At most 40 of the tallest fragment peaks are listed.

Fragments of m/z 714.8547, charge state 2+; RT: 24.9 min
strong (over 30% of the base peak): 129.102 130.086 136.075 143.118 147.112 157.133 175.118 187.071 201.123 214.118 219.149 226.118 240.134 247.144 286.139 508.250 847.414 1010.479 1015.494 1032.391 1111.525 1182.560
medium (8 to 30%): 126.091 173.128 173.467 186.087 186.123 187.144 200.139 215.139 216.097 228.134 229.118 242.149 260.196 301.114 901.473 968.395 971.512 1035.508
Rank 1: VFATYTQEQVDK - fairly confident, 90%
Modified residues: none
Calculated mass: 1427.6933 Da
Precursor mass error: +1.1 ppm
Intensity explained: 41%
Cleavages seen: 5 of 11
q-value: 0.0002
Observed mass: 1427.695 Da
Labelled peaks: 147.112 y1; 847.414 y7; 1010.479 y8; 1111.525 y9; 1182.560 y10; 247.144 b2; 129.102 y1-H2O; 130.086 y1-NH3; 219.149 a2; 136.075 imm Y

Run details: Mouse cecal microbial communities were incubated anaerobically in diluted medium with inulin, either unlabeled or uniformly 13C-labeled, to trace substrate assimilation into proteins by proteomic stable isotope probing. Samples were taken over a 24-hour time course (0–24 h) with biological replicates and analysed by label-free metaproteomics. The proteins had been digested by trypsin. The measurements used Orbitrap Fusion as the mass spectrometer and HCD for fragmentation.